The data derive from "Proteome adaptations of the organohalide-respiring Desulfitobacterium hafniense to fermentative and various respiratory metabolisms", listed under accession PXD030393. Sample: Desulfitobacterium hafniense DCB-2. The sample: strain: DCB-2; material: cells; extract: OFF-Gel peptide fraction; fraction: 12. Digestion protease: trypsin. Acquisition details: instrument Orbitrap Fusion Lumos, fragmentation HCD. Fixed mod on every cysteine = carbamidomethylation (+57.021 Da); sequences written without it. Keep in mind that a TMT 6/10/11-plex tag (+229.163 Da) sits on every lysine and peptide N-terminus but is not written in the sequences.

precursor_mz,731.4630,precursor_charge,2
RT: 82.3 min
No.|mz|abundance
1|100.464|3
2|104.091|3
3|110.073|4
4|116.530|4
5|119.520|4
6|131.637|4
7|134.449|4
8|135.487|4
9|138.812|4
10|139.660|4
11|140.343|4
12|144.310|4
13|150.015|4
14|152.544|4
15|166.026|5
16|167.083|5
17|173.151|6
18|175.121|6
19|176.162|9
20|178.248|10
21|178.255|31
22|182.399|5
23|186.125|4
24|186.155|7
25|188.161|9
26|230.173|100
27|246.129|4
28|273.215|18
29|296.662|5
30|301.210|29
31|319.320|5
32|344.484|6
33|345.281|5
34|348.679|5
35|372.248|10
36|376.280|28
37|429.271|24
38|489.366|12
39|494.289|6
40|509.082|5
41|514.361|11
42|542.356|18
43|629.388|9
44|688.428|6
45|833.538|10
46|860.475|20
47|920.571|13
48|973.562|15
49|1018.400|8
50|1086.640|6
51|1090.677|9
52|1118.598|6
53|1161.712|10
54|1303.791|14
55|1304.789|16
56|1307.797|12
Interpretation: AAGISSGSLLK
ID confidence: 0.99
Also possible: none
Matched intensity: 58%
Cleavages seen: 8 of 10
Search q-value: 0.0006
Taxon: Desulfitobacterium hafniense
Neutral mass: 1460.911 Da
Peak labels:
| m/z | ion |
|---|---|
| 230.173 | cleaved tag |
| 273.215 | a1 |
| 301.210 | b1 |
| 372.248 | b2 |
| 376.280 | y1 |
| 429.271 | b3 |
| 489.366 | y2 |
| 514.361 | a4 |
| 542.356 | b4 |
| 629.388 | b5 |
| 833.538 | y6 |
| 860.475 | b8 |
| 920.571 | y7 |
| 973.562 | b9 |
| 1086.640 | b10 |
| 1090.677 | y9 |
| 1161.712 | y10 |